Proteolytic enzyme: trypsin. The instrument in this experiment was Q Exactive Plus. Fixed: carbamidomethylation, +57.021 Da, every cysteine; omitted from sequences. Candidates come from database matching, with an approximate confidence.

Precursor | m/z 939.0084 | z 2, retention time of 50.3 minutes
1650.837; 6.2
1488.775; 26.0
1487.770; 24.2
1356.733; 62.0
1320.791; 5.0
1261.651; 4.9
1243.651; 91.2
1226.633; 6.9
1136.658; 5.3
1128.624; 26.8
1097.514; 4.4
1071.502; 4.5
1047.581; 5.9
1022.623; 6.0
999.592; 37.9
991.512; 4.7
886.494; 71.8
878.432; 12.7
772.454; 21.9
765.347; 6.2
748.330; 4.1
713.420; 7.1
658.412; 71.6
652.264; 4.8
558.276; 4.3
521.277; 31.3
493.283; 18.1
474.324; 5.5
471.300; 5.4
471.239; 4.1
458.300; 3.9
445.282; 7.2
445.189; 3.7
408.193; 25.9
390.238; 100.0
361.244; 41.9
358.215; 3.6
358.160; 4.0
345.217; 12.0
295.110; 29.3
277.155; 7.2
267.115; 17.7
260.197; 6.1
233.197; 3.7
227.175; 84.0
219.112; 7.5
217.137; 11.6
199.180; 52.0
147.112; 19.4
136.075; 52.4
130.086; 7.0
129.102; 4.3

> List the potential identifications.
LLYMIDEINNPSITLK, probability 99%

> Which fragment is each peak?
129.102 = y1-H2O, 130.086 = y1-NH3, 136.075 = immonium Y, 147.112 = y1, 199.180 = a2, 227.175 = b2, 260.197 = y2, 267.115 = YM-CO internal, 277.155 = LY internal, 295.110 = YM internal, 358.160 = IDE internal, 361.244 = y3, 390.238 = b3, 408.193 = LYM internal, 474.324 = y4, 493.283 = a4, 521.277 = b4, 658.412 = y6, 772.454 = y7, 878.432 = b7, 886.494 = y8, 991.512 = b8, 1128.624 = y10, 1226.633 = y11-NH3, 1243.651 = y11, 1356.733 = y12, 1487.770 = y13, 1488.775 = y13 isotope, 1650.837 = y14